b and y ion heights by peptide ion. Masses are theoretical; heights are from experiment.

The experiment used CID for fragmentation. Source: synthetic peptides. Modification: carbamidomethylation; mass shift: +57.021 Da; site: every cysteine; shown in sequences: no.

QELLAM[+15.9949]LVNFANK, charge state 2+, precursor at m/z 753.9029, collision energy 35
258.1085 = 8 b2+
261.1557 = 14 y2+
332.1928 = 17 y3+
371.1925 = 19 b3+
403.2320 = 1 y7++
476.7497 = 1 y8++
479.2613 = 37 y4+
484.2766 = 11 b4+
512.2682 = 3 y9++
555.3137 = 8 b5+
568.8102 = 8 y10++
593.3042 = 100 y5+
625.3523 = 14 y11++
689.8736 = 2 y12++
692.3726 = 49 y6+
702.3491 = 12 b6+
805.4567 = 55 y7+
815.4332 = 14 b7+
914.5016 = 40 b8+
952.4921 = 65 y8+
1023.5292 = 96 y9+
1028.5444 = 15 b9+
1136.6133 = 34 y10+
1175.6129 = 13 b10+
1246.6500 = 17 b11+
1249.6973 = 22 y11+
1360.6930 = 9 b12+
1378.7399 = 1 y12+

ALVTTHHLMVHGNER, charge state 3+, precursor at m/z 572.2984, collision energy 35
175.1190 = 1 y1+
185.1284 = 6 b2+
238.1166 = 1 y4++
284.1969 = 3 b3+
304.1616 = 1 y2+
306.6461 = 8 y5++
312.1792 = 1 b6++
356.1803 = 4 y6++
380.7086 = 1 b7++
385.2445 = 2 b4+
418.2045 = 1 y3+
421.7005 = 4 y7++
437.2507 = 5 b8++
475.2259 = 14 y4+
478.2426 = 27 y8++
486.2922 = 1 b5+
502.7709 = 4 b9++
546.7720 = 9 y9++
552.3051 = 9 b10++
612.2849 = 14 y5+
615.3015 = 24 y10++
620.8346 = 8 b11++
623.3511 = 2 b6+
649.3453 = 1 b12++
665.8253 = 13 y11++
706.3668 = 1 b13++
711.3533 = 7 y6+
716.3491 = 89 y12++
760.4100 = 3 b7+
765.8834 = 100 y13++
770.8881 = 6 b14++
822.4254 = 2 y14++
842.3937 = 6 y7+
873.4941 = 2 b8+
955.4778 = 3 y8+
1004.5346 = 2 b9+
1092.5367 = 3 y9+
1103.6030 = 3 b10+
1229.5956 = 1 y10+
1240.6619 = 1 b11+
1330.6433 = 1 y11+

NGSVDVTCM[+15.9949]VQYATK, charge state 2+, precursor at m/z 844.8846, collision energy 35
248.1605 = 4 y2+
259.1037 = 1 b3+
319.1976 = 15 y3+
358.1721 = 1 b4+
428.7153 = 2 y7++
473.1991 = 8 b5+
482.2609 = 38 y4+
559.2545 = 9 y9++
572.2675 = 9 b6+
608.7887 = 1 y10++
610.3195 = 30 y5+
666.3021 = 6 y11++
673.3151 = 7 b7+
709.3879 = 13 y6+
715.8364 = 19 y12++
759.3524 = 17 y13++
787.8631 = 8 y14++
833.3458 = 6 b8+
856.4233 = 11 y7+
980.3812 = 3 b9+
1016.4540 = 39 y8+
1079.4496 = 12 b10+
1117.5016 = 100 y9+
1207.5082 = 20 b11+
1216.5701 = 25 y10+
1331.5970 = 48 y11+
1370.5715 = 13 b12+
1430.6654 = 5 y12+
1441.6086 = 11 b13+
1542.6562 = 5 b14+